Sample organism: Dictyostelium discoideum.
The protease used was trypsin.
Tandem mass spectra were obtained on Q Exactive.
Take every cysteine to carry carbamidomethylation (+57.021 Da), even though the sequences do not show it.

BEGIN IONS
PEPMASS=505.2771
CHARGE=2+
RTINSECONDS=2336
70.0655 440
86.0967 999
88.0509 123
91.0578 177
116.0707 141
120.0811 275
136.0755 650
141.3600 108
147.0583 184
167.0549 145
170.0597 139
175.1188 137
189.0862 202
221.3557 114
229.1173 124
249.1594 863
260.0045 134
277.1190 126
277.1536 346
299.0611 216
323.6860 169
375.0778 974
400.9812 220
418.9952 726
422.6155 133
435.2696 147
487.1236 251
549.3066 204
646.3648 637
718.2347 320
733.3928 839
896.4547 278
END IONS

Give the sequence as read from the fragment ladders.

The precursor at m/z 505.2771 with charge 2+ has a neutral mass of 1008.540 Da.

y ladder, read from the C-terminal end, beginning with water plus a proton (19.018):
y1 175.1188: +156.1010 = R
y3 435.2696: +260.1508 = a gap that could be F + L/I
y4 549.3066: +114.0370 = N
y5 646.3648: +97.0582 = P
y6 733.3928: +87.0280 = S
y7 896.4547: +163.0619 = Y
Gap from the last y ion to MH+: 113.09 = L/I

Combined: LYSPN(260.1508 Da)R. These steps give only the mass of each gap. L stands for leucine or isoleucine, which have the same mass.

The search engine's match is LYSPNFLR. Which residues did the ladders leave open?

FL weighs 260.152, for the gap of 260.1508.
Whole peptide: calculated 1008.539 Da, measured 1008.540.

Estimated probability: 99%
Fragment ions: immonium L/I 86.0967 | a2 249.1594 | y6 733.3928 | immonium Y 136.0755 | y5 646.3648 | immonium P 70.0655 | b2 277.1536 | y7 896.4547 | immonium F 120.0811 | y4 549.3066 | y5²⁺ 323.6860 | y3 435.2696 | y1 175.1188